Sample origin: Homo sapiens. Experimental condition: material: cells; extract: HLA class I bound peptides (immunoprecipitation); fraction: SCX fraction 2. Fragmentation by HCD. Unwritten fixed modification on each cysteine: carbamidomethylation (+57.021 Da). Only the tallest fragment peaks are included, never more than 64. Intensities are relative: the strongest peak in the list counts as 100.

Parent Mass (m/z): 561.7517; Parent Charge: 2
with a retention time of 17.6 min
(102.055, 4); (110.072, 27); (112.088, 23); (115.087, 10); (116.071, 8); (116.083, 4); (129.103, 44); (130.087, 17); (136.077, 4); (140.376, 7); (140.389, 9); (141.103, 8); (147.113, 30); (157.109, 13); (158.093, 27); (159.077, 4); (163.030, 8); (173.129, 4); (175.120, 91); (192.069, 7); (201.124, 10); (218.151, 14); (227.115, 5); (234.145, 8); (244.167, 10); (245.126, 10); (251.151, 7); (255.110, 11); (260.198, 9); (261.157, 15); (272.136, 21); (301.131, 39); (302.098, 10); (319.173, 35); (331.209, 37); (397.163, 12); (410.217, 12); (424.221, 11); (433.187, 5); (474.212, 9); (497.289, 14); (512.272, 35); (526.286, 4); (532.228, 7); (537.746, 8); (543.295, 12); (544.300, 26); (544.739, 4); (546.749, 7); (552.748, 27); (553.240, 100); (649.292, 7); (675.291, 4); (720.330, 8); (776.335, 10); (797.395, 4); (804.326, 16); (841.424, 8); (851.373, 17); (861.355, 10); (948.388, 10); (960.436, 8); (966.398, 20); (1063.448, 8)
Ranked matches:
1) RDMASNEGSR: very strong, 99%
Modified residues: none
Monoisotopic mass: 1121.4884 Da
Mass error: +0.4 ppm
Share of listed intensity explained: 47%
Backbone bonds with an ion: 8 of 9
Organism: Homo sapiens
Measured neutral mass: 1121.489 Da
Residues the ladder does not order: S5-N6
Annotated peaks: 102.055 (imm E), 112.088 (imm R-NH3), 157.109 (y1-H2O), 158.093 (y1-NH3), 159.077 (int. AS), 175.120 (y1), 245.126 (y2-NH3), 255.110 (b2-NH3), 272.136 (b2), 319.173 (y3), 474.212 (b4), 552.748 (p-H2O++), 553.240 (p-NH3++), 649.292 (y6), 675.291 (b6), 720.330 (y7), 776.335 (a7), 804.326 (b7), 851.373 (y8), 861.355 (b8), 948.388 (b9), 966.398 (y9)